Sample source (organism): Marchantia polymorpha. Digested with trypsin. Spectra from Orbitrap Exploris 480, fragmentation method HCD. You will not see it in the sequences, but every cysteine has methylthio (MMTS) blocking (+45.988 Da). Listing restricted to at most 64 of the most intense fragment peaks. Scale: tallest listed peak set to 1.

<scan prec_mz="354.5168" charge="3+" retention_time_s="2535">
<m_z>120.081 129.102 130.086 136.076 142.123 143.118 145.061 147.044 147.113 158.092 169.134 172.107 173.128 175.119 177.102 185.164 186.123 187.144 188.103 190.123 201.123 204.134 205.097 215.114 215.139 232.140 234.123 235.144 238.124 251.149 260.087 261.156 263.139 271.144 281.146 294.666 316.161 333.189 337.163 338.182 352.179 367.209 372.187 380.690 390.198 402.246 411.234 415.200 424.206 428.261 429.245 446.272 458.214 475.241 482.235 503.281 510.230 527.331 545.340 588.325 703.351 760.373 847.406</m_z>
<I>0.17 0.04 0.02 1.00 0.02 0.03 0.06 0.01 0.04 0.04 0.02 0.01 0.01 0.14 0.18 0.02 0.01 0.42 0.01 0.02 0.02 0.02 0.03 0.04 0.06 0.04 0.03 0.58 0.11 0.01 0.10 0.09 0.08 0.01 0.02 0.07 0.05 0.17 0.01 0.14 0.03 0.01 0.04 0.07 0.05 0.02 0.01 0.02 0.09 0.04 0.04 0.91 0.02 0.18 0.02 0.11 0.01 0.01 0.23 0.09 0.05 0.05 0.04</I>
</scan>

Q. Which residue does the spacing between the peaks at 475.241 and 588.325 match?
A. The spacing comes out at 113.084. That corresponds to leucine or isoleucine (L/I), residue mass 113.084.

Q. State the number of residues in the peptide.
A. The peptide is 9 residues long.

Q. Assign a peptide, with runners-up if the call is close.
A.
* TLSGDLHYR [high, 99%]

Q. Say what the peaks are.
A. y1 (175.119), y2 (338.182), y3 (475.241), y3²⁺ (238.124), y4 (588.325), y4²⁺ (294.666), y5 (703.351), y5²⁺ (352.179), y6 (760.373), y6²⁺ (380.690), y7 (847.406), y7²⁺ (424.206), b2 (215.139), y1-NH3 (158.092), y3-NH3 (458.214), y7-H2O²⁺ (415.200), a2 (187.144), internal SG (145.061), internal LS-CO (173.128), internal LS (201.123), internal LH (251.149), internal SGD (260.087), immonium Y (136.076)

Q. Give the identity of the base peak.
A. m/z 136.076 = immonium Y; the immonium ion of tyrosine.

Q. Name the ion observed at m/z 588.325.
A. That's y4 at m/z 588.325, in other words the last 4 residues (LHYR), charge 1+.

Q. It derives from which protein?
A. Nucleolar complex-associated protein 3 N-terminal domain-containing protein (AXG93_2490s1290, A0A176W5M6), residues 119 to 127; it is shared, with other genes numbering 1.

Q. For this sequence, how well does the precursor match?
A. Using the theoretical m/z of 354.5173, one obtains an error of -1.5 ppm.